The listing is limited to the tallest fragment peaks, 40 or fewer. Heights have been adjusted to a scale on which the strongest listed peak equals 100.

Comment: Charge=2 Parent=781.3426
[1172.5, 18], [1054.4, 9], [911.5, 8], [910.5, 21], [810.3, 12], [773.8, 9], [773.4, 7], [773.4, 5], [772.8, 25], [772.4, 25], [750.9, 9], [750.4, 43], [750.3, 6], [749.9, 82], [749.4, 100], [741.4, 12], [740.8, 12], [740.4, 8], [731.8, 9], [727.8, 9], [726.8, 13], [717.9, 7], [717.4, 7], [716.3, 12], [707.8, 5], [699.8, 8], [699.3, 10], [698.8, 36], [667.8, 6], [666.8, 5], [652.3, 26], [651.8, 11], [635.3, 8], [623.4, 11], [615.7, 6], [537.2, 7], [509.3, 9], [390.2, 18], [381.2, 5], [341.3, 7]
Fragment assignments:
381.2  y3+ +SKF
509.3  y4+ +K
623.4  y5+ +N
910.5  y8+ +GTE
1172.5  y10+ +M[+15.9949]D
707.8  y12++ +IE
390.2  b3+ +M[+15.9949]IE
537.2  b4+ +M[+15.9949]
652.3  b5+ +D
810.3  b7+ +GT
698.8  b12++ or y12-H2O++
772.4  precursor-H2O++
911.5  y8+ iso1
First choice: M[+15.9949]IEM[+15.9949]DGTENKSKF [0.99]
Molecular formula: C64H104N16O25S2; Calculated mass: 1560.6800 Da; Error: -6.0 ppm; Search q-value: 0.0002; From protein: Alpha-enolase (ENO1, P06733); Protein positions: 94-106; Taxon: Homo sapiens; Observed mass: 1560.671 Da

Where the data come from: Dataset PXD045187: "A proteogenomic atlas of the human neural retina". The specimen is from Homo sapiens. Proteogenomic atlas of the healthy human neural retina, combining long-read RNA sequencing, whole-genome sequencing and shotgun proteomics to find novel transcript and protein isoforms. Neural retina from three donors without visual impairment was digested with several proteases to maximise coverage and searched against a custom database of predicted novel open reading frames. The sample: material: neural retina; clinical group: healthy (no visual impairment). Digested with chymotrypsin. Recorded on timsTOF Pro 2. Fragment masses are of low resolution, good to about 0.5 m/z.